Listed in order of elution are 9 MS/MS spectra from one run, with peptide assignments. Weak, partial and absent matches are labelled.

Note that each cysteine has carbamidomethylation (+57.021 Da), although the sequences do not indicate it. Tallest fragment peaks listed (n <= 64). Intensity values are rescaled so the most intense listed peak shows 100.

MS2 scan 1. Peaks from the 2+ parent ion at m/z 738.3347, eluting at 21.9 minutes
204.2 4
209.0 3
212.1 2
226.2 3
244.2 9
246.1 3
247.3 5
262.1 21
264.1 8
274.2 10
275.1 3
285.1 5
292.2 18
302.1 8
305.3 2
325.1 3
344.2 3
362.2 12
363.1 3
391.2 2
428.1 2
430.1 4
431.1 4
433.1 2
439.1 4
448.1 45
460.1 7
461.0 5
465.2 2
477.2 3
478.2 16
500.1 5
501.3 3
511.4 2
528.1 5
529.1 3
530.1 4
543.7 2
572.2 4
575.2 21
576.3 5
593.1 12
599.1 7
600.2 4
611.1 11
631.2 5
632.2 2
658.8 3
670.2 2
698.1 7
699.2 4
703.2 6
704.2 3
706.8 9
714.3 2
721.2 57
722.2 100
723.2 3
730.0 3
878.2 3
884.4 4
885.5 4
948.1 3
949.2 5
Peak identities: 204.2 (y2) | 305.3 (y3) | 362.2 (y4) | 477.2 (y5) | 631.2 (y7) | 244.2 (b3) | 528.1 (b5) | 599.1 (b6) | 698.1 (b7) | 344.2 (y4-H2O) | 884.4 (b9-H2O) | 600.2 (b6 M+1) | 632.2 (y7 M+1) | 699.2 (b7 M+1)
Putative peptide: GGEFHAVM(ox)GPN(deam)GTGK (prob. 85%) / other (prob. 15%)
Species: Bacillus subtilis

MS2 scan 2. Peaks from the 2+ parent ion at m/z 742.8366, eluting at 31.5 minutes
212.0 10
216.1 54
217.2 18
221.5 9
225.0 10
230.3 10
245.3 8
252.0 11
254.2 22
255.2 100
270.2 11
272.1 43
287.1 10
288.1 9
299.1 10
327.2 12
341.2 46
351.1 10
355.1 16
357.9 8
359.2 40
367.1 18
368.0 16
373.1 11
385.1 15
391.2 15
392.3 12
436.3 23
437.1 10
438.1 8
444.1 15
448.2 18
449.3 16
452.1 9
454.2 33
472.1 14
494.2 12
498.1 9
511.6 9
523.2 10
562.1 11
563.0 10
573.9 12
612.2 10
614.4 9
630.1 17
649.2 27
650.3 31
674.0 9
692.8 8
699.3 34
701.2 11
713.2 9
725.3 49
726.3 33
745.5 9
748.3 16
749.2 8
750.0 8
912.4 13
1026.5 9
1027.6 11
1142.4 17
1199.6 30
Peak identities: 391.2 (y3) | 448.2 (y4) | 562.1 (y5) | 649.2 (y6) | 748.3 (y7) | 1026.5 (y9) | 692.8 (y13^2) | 216.1 (b2) | 287.1 (b3) | 373.1 (y3-H2O) | 270.2 (b3-NH3) | 327.2 (b4-NH3) | 749.2 (y7 M+1)
Putative peptide: TNAGDDYVSNGPFK (prob. 90%)
Species: Bacillus subtilis

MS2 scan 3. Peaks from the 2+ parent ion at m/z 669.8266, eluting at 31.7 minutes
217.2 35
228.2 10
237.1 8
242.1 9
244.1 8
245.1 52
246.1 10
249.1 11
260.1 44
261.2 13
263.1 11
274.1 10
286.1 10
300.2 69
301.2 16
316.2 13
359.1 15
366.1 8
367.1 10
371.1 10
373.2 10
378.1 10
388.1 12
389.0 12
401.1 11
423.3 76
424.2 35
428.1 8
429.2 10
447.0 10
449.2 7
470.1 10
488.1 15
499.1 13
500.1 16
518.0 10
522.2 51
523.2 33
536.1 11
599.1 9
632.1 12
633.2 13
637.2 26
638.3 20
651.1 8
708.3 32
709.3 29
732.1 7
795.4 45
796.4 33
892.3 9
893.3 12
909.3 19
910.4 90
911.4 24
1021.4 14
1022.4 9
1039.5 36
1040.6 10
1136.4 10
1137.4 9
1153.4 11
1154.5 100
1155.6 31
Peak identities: 260.1 (y2) | 423.3 (y3) | 522.2 (y4) | 637.2 (y5) | 708.3 (y6) | 795.4 (y7) | 910.4 (y8) | 1039.5 (y9) | 1154.5 (y10) | 300.2 (b3) | 429.2 (b4) | 242.1 (y2-H2O) | 1021.4 (y9-H2O) | 401.1 (a4) | 911.4 (y8 M+1) | 1040.6 (y9 M+1) | 1155.6 (y10 M+1)
Putative peptide: LADEN(deam)SADVYLK (prob. 90%)
Species: Bacillus subtilis

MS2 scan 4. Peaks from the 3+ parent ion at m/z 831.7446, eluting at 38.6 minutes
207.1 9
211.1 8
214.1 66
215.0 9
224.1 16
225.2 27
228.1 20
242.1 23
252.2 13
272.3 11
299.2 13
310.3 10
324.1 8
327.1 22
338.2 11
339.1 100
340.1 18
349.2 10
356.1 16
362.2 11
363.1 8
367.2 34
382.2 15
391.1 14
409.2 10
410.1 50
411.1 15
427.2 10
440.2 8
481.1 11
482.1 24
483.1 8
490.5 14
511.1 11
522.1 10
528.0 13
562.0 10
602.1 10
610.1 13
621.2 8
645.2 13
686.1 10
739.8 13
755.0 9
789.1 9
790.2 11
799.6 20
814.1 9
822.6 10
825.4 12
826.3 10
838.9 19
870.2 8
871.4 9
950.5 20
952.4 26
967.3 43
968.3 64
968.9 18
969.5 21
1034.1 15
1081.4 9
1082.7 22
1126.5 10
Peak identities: 310.3 (y2) | 367.2 (y3) | 482.1 (y4) | 645.2 (y5) | 871.4 (y7) | 968.3 (y8) | 739.8 (y13^2) | 838.9 (y15^2) | 952.4 (y18^2) | 1034.1 (y19^2) | 1126.5 (y21^2) | 242.1 (b2) | 356.1 (b3) | 427.2 (b4) | 349.2 (y3-H2O) | 224.1 (b2-H2O) | 338.2 (b3-H2O) | 339.1 (b3-NH3) | 410.1 (b4-NH3) | 214.1 (a2) | 409.2 (b4-H2O or b8^2) | 411.1 (b4-NH3 M+1) | 483.1 (y4 M+1)
Putative peptide: QLNAYGGIVVTASHNPPEYN(deam)GYK (prob. 98%)
Species: Bacillus subtilis

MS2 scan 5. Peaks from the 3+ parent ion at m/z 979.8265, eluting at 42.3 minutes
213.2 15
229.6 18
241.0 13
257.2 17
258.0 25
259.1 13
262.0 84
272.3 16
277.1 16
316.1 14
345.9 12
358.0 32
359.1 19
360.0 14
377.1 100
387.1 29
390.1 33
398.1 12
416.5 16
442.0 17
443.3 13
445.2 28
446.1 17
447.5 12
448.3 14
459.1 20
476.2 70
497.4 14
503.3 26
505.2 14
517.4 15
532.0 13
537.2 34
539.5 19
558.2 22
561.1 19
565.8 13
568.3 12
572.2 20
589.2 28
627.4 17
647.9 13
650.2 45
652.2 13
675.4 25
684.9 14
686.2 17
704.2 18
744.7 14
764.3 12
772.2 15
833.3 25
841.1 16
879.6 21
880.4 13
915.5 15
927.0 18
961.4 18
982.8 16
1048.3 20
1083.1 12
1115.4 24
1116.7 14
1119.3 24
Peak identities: 390.1 (y3) | 537.2 (y4) | 652.2 (y5) | 1115.4 (y9) | 982.8 (y16^2) | 1083.1 (y18^2) | 316.1 (b3) | 445.2 (b4) | 772.2 (b7)
Putative peptide: SVEEQQAAELPYEIPHHVNIDFSKR selected as M+1 (prob. 90%)
Species: Bacillus subtilis

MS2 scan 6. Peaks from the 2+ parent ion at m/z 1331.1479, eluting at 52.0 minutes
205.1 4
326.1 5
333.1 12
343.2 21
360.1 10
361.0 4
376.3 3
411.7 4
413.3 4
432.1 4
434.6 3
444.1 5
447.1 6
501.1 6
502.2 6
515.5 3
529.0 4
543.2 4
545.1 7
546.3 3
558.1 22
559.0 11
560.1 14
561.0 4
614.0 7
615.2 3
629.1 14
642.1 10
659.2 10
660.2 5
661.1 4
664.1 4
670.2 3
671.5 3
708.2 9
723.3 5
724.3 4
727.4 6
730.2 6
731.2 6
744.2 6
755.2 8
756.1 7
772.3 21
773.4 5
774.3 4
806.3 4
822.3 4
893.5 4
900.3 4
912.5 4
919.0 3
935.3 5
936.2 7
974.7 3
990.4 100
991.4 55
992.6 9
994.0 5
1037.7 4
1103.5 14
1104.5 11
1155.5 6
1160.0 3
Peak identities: 343.2 (y3) | 444.1 (y4) | 501.1 (y5) | 558.1 (y6) | 629.1 (y7) | 730.2 (y8) | 893.5 (y9) | 990.4 (y10) | 1103.5 (y11) | 360.1 (b3) | 545.1 (b5) | 659.2 (b6) | 772.3 (b7) | 935.3 (b8) | 1155.5 (b10) | 326.1 (y3-NH3) | 642.1 (b6-NH3) | 755.2 (b7-NH3) | 546.3 (b5 M+1) | 559.0 (y6 M+1) | 660.2 (b6 M+1) | 773.4 (b7 M+1) | 991.4 (y10 M+1) | 1104.5 (y11 M+1)
Putative peptide: IVM(ox)GQNLYGYDWTLPYTAGGTPAR selected as M+1 (prob. 99%)

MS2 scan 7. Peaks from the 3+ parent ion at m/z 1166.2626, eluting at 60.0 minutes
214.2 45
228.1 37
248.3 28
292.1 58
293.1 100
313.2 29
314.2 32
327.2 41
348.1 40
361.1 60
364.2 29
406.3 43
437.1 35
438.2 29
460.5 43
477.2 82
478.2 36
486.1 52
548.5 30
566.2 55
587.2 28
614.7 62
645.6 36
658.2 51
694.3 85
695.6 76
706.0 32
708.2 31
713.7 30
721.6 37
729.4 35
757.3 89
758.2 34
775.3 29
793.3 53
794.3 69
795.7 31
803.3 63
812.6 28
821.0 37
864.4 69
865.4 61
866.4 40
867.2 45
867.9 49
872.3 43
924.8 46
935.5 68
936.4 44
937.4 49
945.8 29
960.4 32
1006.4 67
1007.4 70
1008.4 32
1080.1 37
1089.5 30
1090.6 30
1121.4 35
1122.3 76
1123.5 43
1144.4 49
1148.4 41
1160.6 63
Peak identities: 248.3 (y2) | 361.1 (y3) | 960.4 (y9) | 1089.5 (y10) | 486.1 (b4) | 587.2 (b5) | 658.2 (b6) | 757.3 (b7) | 872.3 (b8) | 758.2 (b7 M+1)
Putative peptide: RDTITAVDKLDESLTTEYQNLESLDNAVLTK selected as M+1 (prob. 65%) / RDTITAVDKLDESLTTEYQN(deam)LESLDNAVLTK (prob. 25%)
The extra dalton could be deamidation or an isotope peak.
Species: Bacillus subtilis

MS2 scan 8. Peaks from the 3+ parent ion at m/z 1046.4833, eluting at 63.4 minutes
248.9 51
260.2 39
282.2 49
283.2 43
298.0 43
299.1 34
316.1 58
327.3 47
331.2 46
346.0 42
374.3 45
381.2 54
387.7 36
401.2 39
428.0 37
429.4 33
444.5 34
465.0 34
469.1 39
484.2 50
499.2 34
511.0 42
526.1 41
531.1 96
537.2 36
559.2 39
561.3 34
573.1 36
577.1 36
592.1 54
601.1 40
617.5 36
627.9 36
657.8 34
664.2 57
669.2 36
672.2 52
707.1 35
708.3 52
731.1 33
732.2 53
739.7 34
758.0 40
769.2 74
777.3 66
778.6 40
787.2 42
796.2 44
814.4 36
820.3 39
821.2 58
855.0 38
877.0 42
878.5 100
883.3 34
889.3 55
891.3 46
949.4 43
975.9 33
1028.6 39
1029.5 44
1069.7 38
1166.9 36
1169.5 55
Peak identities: 260.2 (y2) | 331.2 (y3) | 577.1 (y5) | 664.2 (y6) | 777.3 (y7) | 878.5 (y8) | 949.4 (y9) | 465.0 (b4) | 796.2 (b7) | 1169.5 (b10) | 883.3 (b16^2)
Putative peptide: YEDGDTDLM(ox)IPAIVTDEEYATISDMAIK selected as M+2 (prob. 90%)

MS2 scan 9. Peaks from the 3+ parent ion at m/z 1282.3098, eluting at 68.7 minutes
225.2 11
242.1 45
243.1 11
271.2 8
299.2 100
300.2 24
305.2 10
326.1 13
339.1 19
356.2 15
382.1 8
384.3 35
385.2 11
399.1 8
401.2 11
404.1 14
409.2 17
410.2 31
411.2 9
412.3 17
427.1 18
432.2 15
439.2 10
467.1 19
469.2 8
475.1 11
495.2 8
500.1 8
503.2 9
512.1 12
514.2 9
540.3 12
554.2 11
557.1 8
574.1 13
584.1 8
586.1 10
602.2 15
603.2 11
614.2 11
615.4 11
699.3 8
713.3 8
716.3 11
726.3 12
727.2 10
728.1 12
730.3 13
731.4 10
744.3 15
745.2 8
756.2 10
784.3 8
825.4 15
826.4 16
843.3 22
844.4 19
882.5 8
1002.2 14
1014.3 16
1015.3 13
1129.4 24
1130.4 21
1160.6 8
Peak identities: 409.2 (y3) | 756.2 (y6) | 1014.3 (y8) | 1129.4 (y9) | 242.1 (b2) | 299.2 (b3) | 412.3 (b4) | 469.2 (b5) | 540.3 (b6) | 744.3 (b8) | 843.3 (b9) | 1002.2 (b19^2) | 726.3 (b8-H2O) | 825.4 (b9-H2O) | 826.4 (b9-NH3) | 271.2 (a3) | 384.3 (a4) | 745.2 (b8 M+1) | 1130.4 (y9 M+1)
Putative peptide: IQGIGAGFVPDILNTEVYDEIFPVKN(deam)EEAFEYAR (prob. 75%) / IQGIGAGFVPDILNTEVYDEIFPVKNEEAFEYAR selected as M+1 (prob. 10%) / other (prob. 15%)
The extra dalton could be deamidation or an isotope peak.
Species: Bacillus subtilis

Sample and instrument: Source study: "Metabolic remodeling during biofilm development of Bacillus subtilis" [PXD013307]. Origin (species): Bacillus subtilis subsp. subtilis NCIB 3610 = ATCC 6051 = DSM 10. Sample conditions: strain: NCIB 3610; material: pellicle biofilm cells; time: 32 h. Enzymatic digestion was performed using trypsin. Fragmented using HCD. The fragment scans are low resolution (about ±0.5 m/z).